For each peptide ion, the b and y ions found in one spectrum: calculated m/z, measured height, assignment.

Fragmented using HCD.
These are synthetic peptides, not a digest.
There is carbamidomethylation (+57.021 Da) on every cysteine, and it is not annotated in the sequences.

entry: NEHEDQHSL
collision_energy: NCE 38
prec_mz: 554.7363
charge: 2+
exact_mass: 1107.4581
ms2:
  110.071: 100  # imm(H)
  132.102: 33  # y1
  219.134: 15  # y2
  244.093: 7  # b2
  356.193: 9  # y3
  381.152: 14  # b3
  433.194: 7  # y7^2
  510.194: 24  # b4
  625.221: 14  # b5
  753.280: 9  # b6

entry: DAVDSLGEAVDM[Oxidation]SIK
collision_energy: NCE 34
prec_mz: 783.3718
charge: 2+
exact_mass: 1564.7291
ms2:
  147.113: 15  # y1
  187.071: 100  # b2
  260.197: 8  # y2
  286.140: 43  # b3
  347.229: 19  # y3
  401.167: 15  # b4
  488.199: 16  # b5
  494.264: 27  # y4
  539.776: 1  # y10^2
  601.283: 2  # b6
  609.291: 34  # y5
  658.304: 1  # b7
  708.360: 22  # y6
  779.397: 35  # y7
  787.347: 2  # b8
  908.439: 16  # y8
  965.461: 87  # y9
  1078.545: 16  # y10
  1165.577: 17  # y11
  1280.604: 23  # y12

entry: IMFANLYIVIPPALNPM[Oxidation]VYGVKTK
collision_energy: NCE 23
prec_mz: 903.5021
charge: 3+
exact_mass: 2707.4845
ms2:
  147.113: 4  # y1
  245.132: 21  # b2
  392.200: 7  # b3
  463.237: 4  # b4
  519.786: 3  # y9^2
  577.280: 8  # b5
  690.364: 13  # b6
  765.921: 100  # y14^2
  822.463: 25  # y15^2
  853.428: 9  # b7
  871.997: 20  # y16^2
  928.539: 25  # y17^2
  966.512: 9  # b8
  1010.071: 30  # y18^2
  1038.565: 5  # y9
  1065.580: 8  # b9
  1066.613: 7  # y19^2
  1123.635: 8  # y20^2
  1159.153: 4  # y21^2
  1530.835: 13  # y14

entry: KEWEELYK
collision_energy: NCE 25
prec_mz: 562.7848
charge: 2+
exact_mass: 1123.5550
ms2:
  147.113: 39  # y1
  258.145: 11  # b2
  310.176: 28  # y2
  408.200: 1  # b6^2
  423.260: 18  # y3
  434.216: 1  # y6^2
  444.224: 6  # b3
  498.737: 1  # y7^2
  552.303: 18  # y4
  573.267: 7  # b4
  681.345: 13  # y5
  702.309: 11  # b5
  815.393: 23  # b6
  867.425: 84  # y6
  978.457: 38  # b7
  996.467: 100  # y7

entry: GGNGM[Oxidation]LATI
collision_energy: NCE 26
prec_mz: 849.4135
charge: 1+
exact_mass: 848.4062
ms2:
  433.150: 35  # b5
  546.234: 70  # b6
  617.271: 100  # b7
  718.319: 71  # b8

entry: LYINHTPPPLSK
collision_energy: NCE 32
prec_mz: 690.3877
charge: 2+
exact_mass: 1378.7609
ms2:
  147.113: 16  # y1
  234.145: 40  # y2
  277.155: 36  # b2
  347.229: 3  # y3
  390.239: 4  # b3
  420.224: 5  # b7^2
  438.751: 7  # y8^2
  444.282: 16  # y4
  468.751: 9  # b8^2
  495.772: 8  # y9^2
  504.282: 3  # b4
  517.277: 4  # b9^2
  541.334: 32  # y5
  552.314: 6  # y10^2
  633.846: 5  # y11^2
  638.387: 100  # y6
  641.341: 10  # b5
  739.435: 26  # y7
  742.388: 30  # b6
  839.441: 3  # b7
  876.494: 9  # y8
  990.537: 10  # y9
  1103.621: 5  # y10
  1146.631: 3  # b10

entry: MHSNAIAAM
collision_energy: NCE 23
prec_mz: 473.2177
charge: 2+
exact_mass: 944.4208
ms2:
  150.058: 82  # y1
  221.095: 48  # y2
  269.107: 2  # b2
  292.133: 12  # y3
  327.655: 7  # b6^2
  363.174: 32  # b7^2
  398.692: 13  # b8^2
  405.217: 2  # y4
  541.219: 21  # b5
  654.303: 46  # b6
  725.340: 100  # b7
  796.377: 77  # b8